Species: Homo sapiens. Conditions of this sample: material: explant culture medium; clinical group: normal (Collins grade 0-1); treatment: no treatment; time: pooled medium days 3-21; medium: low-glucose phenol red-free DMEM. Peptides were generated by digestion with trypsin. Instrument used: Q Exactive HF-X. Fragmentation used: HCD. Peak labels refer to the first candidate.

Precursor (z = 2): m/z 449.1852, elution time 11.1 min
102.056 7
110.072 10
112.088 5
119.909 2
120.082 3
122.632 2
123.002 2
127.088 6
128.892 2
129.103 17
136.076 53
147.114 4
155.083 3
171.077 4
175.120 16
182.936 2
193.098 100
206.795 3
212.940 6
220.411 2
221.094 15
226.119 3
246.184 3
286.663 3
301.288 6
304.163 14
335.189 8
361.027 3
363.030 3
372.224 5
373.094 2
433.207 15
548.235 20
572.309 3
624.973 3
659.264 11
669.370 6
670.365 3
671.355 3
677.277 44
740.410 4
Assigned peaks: y1 +R = 175.120, y2 +E = 304.163, y3 +E = 433.207, y4 +D = 548.235, y5 +E = 677.277, b2 +GY = 221.094, y5-H2O = 659.264, a2 = 193.098, immonium E = 102.056, immonium R-NH3 = 112.088, immonium Y = 136.076
Suggested sequence: GYEDEER
Probability correct: 99%
Next best: none
Modified residues: none; Formula: C36H52N10O17; Monoisotopic mass: 896.3512 Da; Mass error: +5.2 ppm; Intensity explained: 70%; Taxon: Homo sapiens; Residues whose order the peaks leave open: G1-Y2